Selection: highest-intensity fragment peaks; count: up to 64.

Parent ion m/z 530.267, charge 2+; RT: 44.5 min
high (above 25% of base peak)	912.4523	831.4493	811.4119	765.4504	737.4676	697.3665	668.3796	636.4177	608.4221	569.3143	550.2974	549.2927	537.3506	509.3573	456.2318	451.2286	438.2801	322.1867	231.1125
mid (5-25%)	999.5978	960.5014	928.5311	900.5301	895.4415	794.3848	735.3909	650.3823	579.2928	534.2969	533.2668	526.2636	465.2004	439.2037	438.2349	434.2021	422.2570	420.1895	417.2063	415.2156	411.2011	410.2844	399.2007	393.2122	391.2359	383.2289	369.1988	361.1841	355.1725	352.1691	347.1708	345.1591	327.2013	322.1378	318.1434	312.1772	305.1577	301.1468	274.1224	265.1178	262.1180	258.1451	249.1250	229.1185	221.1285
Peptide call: FTNFVEFR, probability 0.99
Chemical formula: C51H70N12O13 | Bonds covered: 6 of 7 | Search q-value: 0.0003 | From protein: AP-2 complex subunit sigma (AP17, Q84WL9) | Observed mass: 1058.519 Da
Assigned peaks: y2 322.1867, y6 811.4119, y4 550.2974, y5 697.3665, y3 451.2286, y7 912.4523, b2-H2O 231.1125, int. NFV 361.1841, a2 221.1285, b2 249.1250, y2-NH3 305.1577, y3-NH3 434.2021, y4-NH3 533.2668, y6-NH3 794.3848, b3-H2O 345.1591

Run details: In terms of species, the sample is from Arabidopsis thaliana. Sample details: extract: IgG bead affinity purification, in-gel tryptic digest. For digestion, trypsin was used. Analysis was carried out on maXis.